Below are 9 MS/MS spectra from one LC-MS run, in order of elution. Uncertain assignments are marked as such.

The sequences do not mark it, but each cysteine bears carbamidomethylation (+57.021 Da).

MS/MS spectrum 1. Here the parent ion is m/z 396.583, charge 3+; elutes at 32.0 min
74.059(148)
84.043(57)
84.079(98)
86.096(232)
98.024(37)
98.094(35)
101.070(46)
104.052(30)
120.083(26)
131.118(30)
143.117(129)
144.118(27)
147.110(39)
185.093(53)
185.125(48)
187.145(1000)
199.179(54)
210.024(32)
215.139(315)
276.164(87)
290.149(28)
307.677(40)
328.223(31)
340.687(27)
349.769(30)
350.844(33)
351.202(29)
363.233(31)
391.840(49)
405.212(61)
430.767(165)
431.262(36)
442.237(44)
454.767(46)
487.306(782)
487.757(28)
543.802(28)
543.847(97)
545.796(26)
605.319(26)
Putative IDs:
#1 TLLIK[Methyl]TVETR 0.85
Intensity explained: 71%; Order not fixed by the main ion series: I4-K5, T6-V7, T9-R10
Assignments:
276.164  y2
405.212  y3
605.319  y5
430.767  y7++
487.306  y8++
543.847  y9++
215.139  b2
328.223  b3
74.059  a1
187.145  a2
86.096  Imm-L/I

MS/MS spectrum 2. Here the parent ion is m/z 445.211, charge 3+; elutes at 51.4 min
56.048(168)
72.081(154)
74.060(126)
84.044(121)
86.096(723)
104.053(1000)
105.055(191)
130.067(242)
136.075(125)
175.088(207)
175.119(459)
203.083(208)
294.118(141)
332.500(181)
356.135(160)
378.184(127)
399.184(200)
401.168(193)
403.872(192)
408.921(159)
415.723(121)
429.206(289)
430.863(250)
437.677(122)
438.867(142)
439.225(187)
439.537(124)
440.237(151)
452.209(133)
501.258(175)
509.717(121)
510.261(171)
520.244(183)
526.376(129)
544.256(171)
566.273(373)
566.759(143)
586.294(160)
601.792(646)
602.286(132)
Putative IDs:
#1 MALDIEIATYR plus a calcium ion in place of two protons (+37.947 Da), site not determined 0.90
Assignments:
175.119  y1
439.225  y3
510.261  y4
452.209  y7++
509.717  y8++
566.273  y9++
601.792  y10++
203.083  b2
175.088  a2
439.537  precursor-NH3+++
74.060  Imm-T
86.096  Imm-L/I
104.053  Imm-M
136.075  Imm-Y
105.055  Imm-M isotope

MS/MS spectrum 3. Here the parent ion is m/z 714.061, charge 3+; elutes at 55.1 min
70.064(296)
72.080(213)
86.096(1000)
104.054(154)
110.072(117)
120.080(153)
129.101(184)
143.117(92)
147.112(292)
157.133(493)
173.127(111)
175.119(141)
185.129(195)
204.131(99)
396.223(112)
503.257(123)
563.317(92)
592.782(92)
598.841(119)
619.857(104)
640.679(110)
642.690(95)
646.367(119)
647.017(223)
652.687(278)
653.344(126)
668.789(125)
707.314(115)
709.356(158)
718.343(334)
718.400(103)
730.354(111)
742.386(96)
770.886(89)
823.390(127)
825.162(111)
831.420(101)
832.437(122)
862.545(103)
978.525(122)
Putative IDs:
#1 ALPGQLK[Methyl]PFETLLSQNQGGK 0.30
#2 ALPGQLKPFE[Methyl]TLLSQNQGGK 0.05
The doubt is over which residue is modified.
Assignments (first sequence):
147.112  y1
204.131  y2
503.257  y5
718.343  y7
831.420  y8
978.525  y18++
652.687  y18+++
185.129  b2
598.841  b11++
129.101  y1-H2O
563.317  b6-NH3
646.367  b12-H2O++
157.133  a2
396.223  internal LPGQ
70.064  Imm-P
86.096  Imm-L/I
120.080  Imm-F

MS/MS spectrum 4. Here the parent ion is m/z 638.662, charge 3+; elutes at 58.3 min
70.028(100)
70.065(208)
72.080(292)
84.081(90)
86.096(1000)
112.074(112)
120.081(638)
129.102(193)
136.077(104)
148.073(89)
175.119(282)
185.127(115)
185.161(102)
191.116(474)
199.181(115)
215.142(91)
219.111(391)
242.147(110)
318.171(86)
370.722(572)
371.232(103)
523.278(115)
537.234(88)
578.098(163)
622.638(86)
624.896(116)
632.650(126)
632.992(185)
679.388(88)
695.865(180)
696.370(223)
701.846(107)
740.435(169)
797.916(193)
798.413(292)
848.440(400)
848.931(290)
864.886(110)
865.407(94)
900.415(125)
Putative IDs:
#1 AFTGFIVEADTPGIQIGR, carrying a sodium ion in place of a proton (+21.982 Da) at an undetermined site 0.25
Assignments:
175.119  y1
740.435  y7
370.722  y7++
695.865  y13++
797.916  y15++
848.440  y16++
219.111  b2
191.116  a2
632.650  precursor-H2O+++
632.992  precursor-NH3+++
242.147  internal IQ
70.065  Imm-P
72.080  Imm-V
86.096  Imm-L/I
120.081  Imm-F
696.370  y13++ isotope
798.413  y15++ isotope

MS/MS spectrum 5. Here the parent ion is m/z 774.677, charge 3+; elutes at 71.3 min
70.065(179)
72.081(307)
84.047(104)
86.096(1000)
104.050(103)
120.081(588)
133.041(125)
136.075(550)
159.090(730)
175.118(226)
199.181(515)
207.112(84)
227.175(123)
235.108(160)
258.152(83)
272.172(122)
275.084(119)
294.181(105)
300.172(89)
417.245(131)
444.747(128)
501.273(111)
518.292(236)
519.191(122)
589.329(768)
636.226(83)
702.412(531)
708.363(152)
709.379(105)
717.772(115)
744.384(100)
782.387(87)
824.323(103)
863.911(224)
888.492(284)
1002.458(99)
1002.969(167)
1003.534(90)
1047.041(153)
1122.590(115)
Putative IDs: not identified

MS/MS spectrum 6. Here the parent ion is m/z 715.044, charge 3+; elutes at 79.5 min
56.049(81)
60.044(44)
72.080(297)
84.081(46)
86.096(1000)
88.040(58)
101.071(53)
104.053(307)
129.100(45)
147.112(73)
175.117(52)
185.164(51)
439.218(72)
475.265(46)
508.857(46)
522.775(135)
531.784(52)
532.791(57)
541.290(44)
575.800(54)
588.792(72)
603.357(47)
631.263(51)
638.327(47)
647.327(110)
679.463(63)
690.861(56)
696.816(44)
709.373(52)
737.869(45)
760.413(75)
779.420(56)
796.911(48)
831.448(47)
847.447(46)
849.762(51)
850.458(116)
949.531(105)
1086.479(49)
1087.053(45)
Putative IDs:
#1 Q[Deamidated]IKPYTLMSMVANLLYEK 0.40
Assignments:
147.112  y1
439.218  y3
779.420  y6
850.458  y7
949.531  y8
475.265  y8++
647.327  b11++
129.100  y1-H2O
531.784  y9-H2O++
575.800  y10-NH3++
588.792  b10-H2O++
638.327  b11-H2O++
709.373  precursor-NH3+++
60.044  Imm-S
72.080  Imm-V
84.081  Imm-K-NH3
86.096  Imm-L/I
104.053  Imm-M

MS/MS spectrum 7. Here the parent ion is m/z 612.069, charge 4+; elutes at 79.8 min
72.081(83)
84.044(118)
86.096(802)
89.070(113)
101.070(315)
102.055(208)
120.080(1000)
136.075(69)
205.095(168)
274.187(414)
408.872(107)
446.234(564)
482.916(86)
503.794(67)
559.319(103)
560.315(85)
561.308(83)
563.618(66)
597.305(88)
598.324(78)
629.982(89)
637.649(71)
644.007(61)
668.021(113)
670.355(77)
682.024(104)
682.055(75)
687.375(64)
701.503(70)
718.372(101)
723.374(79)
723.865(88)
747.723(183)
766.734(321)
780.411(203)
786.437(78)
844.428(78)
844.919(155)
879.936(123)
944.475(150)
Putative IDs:
#1 FGAQLAHIQALISGIEAQLGDVR with a calcium ion in place of two protons (+37.947 Da); the site is not settled 0.40
Assignments:
274.187  y2
446.234  y4
559.319  y5
687.375  y6
747.723  y21+++
766.734  y22+++
205.095  b2
844.428  b16++
879.936  b17++
670.355  y6-NH3
72.081  Imm-V
84.044  Imm-Q-NH3
86.096  Imm-L/I
101.070  Imm-Q
120.080  Imm-F

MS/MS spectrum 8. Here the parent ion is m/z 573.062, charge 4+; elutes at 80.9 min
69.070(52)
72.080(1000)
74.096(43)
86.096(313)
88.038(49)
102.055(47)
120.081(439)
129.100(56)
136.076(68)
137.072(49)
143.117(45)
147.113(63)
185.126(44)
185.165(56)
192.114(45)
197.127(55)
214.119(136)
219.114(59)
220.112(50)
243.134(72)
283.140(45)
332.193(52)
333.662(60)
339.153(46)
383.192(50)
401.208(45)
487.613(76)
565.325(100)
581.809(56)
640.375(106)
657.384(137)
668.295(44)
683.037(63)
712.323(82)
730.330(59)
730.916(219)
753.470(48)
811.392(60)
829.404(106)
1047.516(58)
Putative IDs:
#1 ELDRDTVFALVNYIFFK[Methyl]GK 0.80
Assignments:
147.113  y1
640.375  y5
753.470  y6
565.325  y9++
657.384  y11++
730.916  y12++
487.613  y12+++
683.037  y17+++
243.134  b2
730.330  b6
829.404  b7
1047.516  b9
712.323  b6-H2O
811.392  b7-H2O
102.055  a1
214.119  internal VN
219.114  internal FA
72.080  Imm-V
86.096  Imm-L/I
88.038  Imm-D
120.081  Imm-F
136.076  Imm-Y

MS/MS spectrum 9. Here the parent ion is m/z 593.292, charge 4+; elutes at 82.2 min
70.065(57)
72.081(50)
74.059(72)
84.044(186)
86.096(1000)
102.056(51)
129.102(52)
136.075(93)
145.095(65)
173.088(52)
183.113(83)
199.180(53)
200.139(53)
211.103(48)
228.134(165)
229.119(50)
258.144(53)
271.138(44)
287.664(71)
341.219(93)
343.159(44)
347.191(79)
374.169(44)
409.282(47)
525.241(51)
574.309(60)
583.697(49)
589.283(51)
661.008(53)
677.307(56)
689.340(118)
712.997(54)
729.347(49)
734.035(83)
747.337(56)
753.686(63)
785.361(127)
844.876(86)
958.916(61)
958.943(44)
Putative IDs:
#1 LNLLDLDYELAEQLDNIAEK + a calcium ion in place of two protons (+37.947 Da) (site open) 0.40
Assignments:
74.059  y1++
347.191  y3
574.309  y5
287.664  y5++
689.340  y6
844.876  y14++
958.916  y16++
228.134  b2
341.219  b3
129.102  y1-H2O
258.144  y2-H2O
200.139  a2
229.119  internal LD
343.159  internal LDN
84.044  Imm-E-H2O
86.096  Imm-L/I
102.056  Imm-E
136.075  Imm-Y

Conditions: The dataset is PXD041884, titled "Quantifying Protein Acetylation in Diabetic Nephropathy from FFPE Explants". Material from Homo sapiens was analysed. The sample: material: kidney explant tissue (formalin-fixed paraffin-embedded); clinical group: diabetic kidney disease. Proteolysis: trypsin. The mass spectrometer used was 6550 iFunnel Q-TOF LC/MS, with CID as the fragmentation method.